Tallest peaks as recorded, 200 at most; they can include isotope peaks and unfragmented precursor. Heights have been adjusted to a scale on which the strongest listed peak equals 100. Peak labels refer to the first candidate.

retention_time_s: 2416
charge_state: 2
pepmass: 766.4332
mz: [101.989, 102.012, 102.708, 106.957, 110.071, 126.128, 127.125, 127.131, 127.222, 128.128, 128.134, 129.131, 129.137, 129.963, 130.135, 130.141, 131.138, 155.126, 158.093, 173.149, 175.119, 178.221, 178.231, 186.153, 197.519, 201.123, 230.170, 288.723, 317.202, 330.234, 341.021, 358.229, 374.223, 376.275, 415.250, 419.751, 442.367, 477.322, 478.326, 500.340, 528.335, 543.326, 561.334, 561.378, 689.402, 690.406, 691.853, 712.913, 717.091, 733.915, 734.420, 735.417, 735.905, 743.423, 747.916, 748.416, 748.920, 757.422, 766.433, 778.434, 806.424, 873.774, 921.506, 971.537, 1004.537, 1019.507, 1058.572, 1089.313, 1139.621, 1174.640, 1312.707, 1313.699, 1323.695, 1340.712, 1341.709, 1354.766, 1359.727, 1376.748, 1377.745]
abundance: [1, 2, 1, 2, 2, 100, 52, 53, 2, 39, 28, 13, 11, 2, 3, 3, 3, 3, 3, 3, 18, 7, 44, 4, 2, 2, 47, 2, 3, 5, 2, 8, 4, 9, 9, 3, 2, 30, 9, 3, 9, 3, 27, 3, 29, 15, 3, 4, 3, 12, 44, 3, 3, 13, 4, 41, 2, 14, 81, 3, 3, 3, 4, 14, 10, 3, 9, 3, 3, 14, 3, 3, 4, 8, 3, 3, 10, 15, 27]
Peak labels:
126.128  reporter
766.433  precursor++
127.131  reporter
127.125  reporter
230.170  cleaved tag
128.128  reporter
128.134  reporter
561.334  y5
175.119  y1
971.537  b8
1174.640  y12
129.131  reporter
743.423  b6
129.137  reporter
1004.537  y10
528.335  b3
415.250  b2
1058.572  b9
358.229  b1
330.234  a1
130.141  reporter
130.135  reporter
543.326  y5-H2O
1139.621  b10-H2O
500.340  a3
131.138  reporter
158.093  y1-NH3
Possible identities:
#1 (+229.16)-QGLGGTLDSVTVR | firm, 99%
Chemical formula: C62[13C]4H115N18[15N]O22
Calculated mass: 1530.8569 Da
Cleavages seen: 7 of 12
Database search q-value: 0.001
Protein match: Cytoskeleton associated protein 2 (Ckap2, D3ZPD0)
Protein positions: 271-283
Residues whose order the peaks leave open: G4-T6, L7-D8, V10-V12

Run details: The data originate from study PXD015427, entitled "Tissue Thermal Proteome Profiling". The sample was prepared from Rattus norvegicus. Digested with trypsin. Instrument = Q Exactive; fragmentation = HCD.